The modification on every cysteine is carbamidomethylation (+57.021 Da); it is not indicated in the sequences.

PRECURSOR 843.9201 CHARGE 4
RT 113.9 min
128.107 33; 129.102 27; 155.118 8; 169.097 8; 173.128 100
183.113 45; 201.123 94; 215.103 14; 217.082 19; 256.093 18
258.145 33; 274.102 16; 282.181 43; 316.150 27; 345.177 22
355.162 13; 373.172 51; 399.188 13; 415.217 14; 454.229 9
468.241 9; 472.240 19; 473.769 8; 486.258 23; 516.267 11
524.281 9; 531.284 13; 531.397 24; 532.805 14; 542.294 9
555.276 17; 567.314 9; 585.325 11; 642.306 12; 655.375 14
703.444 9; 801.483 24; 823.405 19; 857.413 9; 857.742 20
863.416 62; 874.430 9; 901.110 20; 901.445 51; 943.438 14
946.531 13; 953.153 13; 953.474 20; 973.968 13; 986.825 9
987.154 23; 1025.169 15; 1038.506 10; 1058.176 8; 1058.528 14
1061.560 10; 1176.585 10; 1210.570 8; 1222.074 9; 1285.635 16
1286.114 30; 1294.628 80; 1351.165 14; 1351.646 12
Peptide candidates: {"VTVDTGVIPASEEKAETPTAAEDDNEGDKKKK": "probable, 90%"}
Elemental formula: C141H234N38O57
Error: -2.0 ppm
Backbone bonds with an ion: 14 of 31
Organism: Homo sapiens
Assignments: 531.397 y4, 703.444 y6, 946.531 y8, 473.769 y8^2, 1061.560 y9, 531.284 y9^2, 1176.585 y10, 823.405 y15^2, 973.968 y18^2, 1210.570 y22^2, 1294.628 y24^2, 863.416 y24^3, 1351.165 y25^2, 901.110 y25^3, 986.825 y28^3, 1025.169 y29^3, 1058.176 y30^3, 201.123 b2, 415.217 b4, 516.267 b5, 129.102 y1-H2O, 1286.114 y24-NH3^2, 183.113 b2-H2O, 282.181 b3-H2O, 555.276 b6-H2O, 173.128 a2, 169.097 int. PA, 215.103 int. VD, 217.082 int. DT, 256.093 int. DTG-H2O, 258.145 int. EK, 274.102 int. DTG, 316.150 int. TVD, 373.172 int. VDTG, 399.188 int. AETP, 642.306 int. PASEEK, 901.445 y25^3 isotope, 987.154 y28^3 isotope

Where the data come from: Organism(s): Homo sapiens. Experimental condition: material: cell line; strain: PEO1. The digestion used trypsin. Fragmentation used: HCD.